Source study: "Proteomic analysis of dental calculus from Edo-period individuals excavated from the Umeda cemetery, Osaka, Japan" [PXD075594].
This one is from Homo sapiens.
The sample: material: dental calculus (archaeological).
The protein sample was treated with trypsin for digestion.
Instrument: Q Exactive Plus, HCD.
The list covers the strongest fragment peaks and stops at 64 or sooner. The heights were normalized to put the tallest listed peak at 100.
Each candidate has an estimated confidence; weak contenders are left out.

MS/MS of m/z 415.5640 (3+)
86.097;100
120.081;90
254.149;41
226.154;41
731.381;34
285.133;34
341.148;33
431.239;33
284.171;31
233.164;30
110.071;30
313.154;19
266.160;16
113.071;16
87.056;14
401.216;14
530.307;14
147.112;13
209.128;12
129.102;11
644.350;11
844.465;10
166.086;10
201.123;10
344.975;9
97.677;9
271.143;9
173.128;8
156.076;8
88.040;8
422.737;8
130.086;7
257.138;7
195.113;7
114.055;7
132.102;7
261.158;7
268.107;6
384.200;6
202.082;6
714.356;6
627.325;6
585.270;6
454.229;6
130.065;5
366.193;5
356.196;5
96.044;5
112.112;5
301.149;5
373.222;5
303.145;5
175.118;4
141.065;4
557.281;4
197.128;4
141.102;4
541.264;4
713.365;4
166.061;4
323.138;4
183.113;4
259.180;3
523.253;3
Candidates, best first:
- (+26)-NLFLSNVFHK: highly likely, 90%
Modified residues: an acetaldehyde adduct on the N-terminus | Calculated monoisotopic mass: 1243.6713 Da | Explained intensity: 76% | Bond coverage: 9 of 9 | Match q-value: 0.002 | Source protein: Serpin B10 (SERPINB10, P48595) | Location: 330-339 | Order taken from the database: none
Assignments: imm(L/I) (86.097) | imm(N) (87.056) | imm(H) (110.071) | a(1) (113.071) | imm(F) (120.081) | y(1)-H2O (129.102) | y(1)-NH3 (130.086) | b(1) (141.065) | y(1) (147.112) | internal-LS-CO (173.128) | internal-LS-H2O (183.113) | internal-LS (201.123) | internal-SN (202.082) | a(2) (226.154) | internal-LF-CO (233.164) | b(2) (254.149) | internal-FH-CO (257.138) | internal-LF (261.158) | y(2)-H2O (266.160) | y(2) (284.171) | internal-FH (285.133) | internal-SNV (301.149) | y(6)^2+ (366.193) | a(3) (373.222) | internal-VFH (384.200) | b(3) (401.216) | y(7)^2+ (422.737) | y(3) (431.239) | y(4) (530.307) | y(5)-NH3 (627.325) | y(5) (644.350) | y(6)-H2O (713.365) | y(6)-NH3 (714.356) | y(6) (731.381) | y(7) (844.465)